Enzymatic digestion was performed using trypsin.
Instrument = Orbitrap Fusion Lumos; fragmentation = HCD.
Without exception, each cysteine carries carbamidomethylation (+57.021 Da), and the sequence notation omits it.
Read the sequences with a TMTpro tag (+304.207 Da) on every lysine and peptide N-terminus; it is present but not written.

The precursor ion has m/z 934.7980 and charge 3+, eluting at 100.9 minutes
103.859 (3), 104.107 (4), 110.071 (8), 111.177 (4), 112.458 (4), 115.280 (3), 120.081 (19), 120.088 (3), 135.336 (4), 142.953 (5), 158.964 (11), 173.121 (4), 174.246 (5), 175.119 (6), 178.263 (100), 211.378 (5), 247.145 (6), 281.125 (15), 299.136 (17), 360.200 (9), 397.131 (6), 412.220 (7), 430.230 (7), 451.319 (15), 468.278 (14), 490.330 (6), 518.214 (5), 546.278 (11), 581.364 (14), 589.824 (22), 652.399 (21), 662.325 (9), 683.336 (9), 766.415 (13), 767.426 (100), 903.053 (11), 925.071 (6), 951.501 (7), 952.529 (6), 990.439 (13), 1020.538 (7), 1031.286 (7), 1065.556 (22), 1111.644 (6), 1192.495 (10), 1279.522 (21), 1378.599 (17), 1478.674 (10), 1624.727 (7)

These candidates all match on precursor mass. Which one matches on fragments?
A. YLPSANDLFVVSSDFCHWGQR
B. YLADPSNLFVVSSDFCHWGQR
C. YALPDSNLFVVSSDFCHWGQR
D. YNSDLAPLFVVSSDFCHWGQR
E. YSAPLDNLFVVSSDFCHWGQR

B, YLADPSNLFVVSSDFCHWGQR. Number of matched b and y ions: 12 for A, 15 for B, 13 for C, 11 for D and 12 for E.

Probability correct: 99%
Peak assignments:
ion	m/z
y1	175.119
y3	360.200
y4	546.278
y5	683.336
y7	990.439
y9	1192.495
y10	1279.522
y11	1378.599
y13	1624.727
b1	468.278
b2	581.364
b3	652.399
b4	767.426
b6	951.501
b7	1065.556
int FV	247.145
int PSN-18	281.125
int PSN	299.136
int PSNL	412.220
H immonium	110.071
F immonium	120.081